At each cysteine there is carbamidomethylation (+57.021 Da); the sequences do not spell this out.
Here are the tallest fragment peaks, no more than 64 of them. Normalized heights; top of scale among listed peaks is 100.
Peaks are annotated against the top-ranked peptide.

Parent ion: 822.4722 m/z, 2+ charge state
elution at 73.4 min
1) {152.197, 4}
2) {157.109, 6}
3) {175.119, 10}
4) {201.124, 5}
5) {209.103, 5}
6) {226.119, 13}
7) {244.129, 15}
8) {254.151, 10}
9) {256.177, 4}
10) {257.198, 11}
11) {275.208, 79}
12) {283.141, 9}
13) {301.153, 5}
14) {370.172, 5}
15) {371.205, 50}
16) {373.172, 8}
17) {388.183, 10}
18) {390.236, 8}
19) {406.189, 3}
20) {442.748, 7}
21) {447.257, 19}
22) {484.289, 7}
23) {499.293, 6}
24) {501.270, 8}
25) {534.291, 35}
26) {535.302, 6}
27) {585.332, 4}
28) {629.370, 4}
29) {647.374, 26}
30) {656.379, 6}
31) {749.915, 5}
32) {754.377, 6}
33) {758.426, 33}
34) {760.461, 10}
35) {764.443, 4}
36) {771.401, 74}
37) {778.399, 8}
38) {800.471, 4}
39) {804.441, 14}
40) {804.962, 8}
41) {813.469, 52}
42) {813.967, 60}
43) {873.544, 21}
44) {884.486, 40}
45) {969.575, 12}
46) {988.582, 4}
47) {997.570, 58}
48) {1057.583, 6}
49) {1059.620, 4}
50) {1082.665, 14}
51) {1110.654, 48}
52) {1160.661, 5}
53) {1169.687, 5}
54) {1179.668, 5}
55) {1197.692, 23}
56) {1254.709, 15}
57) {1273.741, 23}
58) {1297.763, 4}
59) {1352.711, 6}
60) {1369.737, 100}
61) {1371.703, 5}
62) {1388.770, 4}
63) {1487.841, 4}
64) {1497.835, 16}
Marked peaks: 1369.737 -> b13; 275.208 -> y2; 771.401 -> b7; 813.967 -> prec-NH3 2+; 997.570 -> b9; 813.469 -> prec-H2O 2+; 371.205 -> b3; 1110.654 -> b10; 884.486 -> b8; 534.291 -> y5; 647.374 -> y6; 1273.741 -> y12; 1197.692 -> b11; 873.544 -> y8; 447.257 -> y4; 1497.835 -> b14; 244.129 -> int DK; 1254.709 -> b12; 1082.665 -> a10; 969.575 -> a9; 257.198 -> y2-H2O; 388.183 -> int SGDK; 760.461 -> y7; 373.172 -> int LSGD; 390.236 -> y3; 442.748 -> b8 2+; 484.289 -> b4; 499.293 -> b9 2+; 754.377 -> b7-NH3; 656.379 -> b6; 1352.711 -> b13-NH3; 1179.668 -> b11-H2O; 1169.687 -> a11; 1160.661 -> y11; 301.153 -> int GDK; 201.124 -> int LS; 256.177 -> b2; 585.332 -> b5; 629.370 -> y6-H2O; 1487.841 -> y14; 1388.770 -> y13
Call: RVDITADIILSGDKK 99%
Elemental formula: C71H126N20O24 | Calculated mass: 1642.9254 Da

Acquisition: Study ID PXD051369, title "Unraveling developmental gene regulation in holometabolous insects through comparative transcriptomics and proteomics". Taxonomy: Bombyx mori. The sample: material: whole animal; time: pupa, day 3 post-pupation; stage: pupa. Digestion was done with trypsin. Mass spectrometer: Orbitrap Exploris 480. Fragmentation method: HCD.